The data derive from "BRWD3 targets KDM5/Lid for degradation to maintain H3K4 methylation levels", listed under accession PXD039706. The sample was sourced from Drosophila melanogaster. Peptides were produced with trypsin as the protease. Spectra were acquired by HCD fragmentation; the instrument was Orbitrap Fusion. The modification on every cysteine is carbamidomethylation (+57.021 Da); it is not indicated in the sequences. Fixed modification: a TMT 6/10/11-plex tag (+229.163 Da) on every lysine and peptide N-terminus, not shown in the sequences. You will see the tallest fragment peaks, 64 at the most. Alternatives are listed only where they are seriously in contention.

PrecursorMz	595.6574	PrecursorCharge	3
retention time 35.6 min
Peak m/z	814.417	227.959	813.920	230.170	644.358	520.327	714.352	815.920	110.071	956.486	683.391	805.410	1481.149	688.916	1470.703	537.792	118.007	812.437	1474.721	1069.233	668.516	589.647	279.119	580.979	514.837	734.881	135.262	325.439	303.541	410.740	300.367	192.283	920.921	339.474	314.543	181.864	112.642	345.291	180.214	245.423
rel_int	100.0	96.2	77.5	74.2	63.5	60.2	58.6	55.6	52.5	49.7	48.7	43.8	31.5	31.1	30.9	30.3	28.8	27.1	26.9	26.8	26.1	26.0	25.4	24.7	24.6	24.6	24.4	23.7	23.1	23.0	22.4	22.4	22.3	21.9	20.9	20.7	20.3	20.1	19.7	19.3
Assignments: 520.327 [y3], 683.391 [y4], 812.437 [y5], 956.486 [y7], 734.881 [y12++], 644.358 [b4-NH3], 589.647 [prec-H2O+++], 230.170 [whole tag]
Call: STSRPAGSEYGSK 90%
PTMs: only the fixed ones | Monoisotopic mass: 1783.9470 Da | Precursor error: +1.9 ppm | Matched intensity: 25% | Cleavages seen: 5 of 12 | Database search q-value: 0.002 | Residues the ladder does not order: T2-A6, G7-S8, G11-K13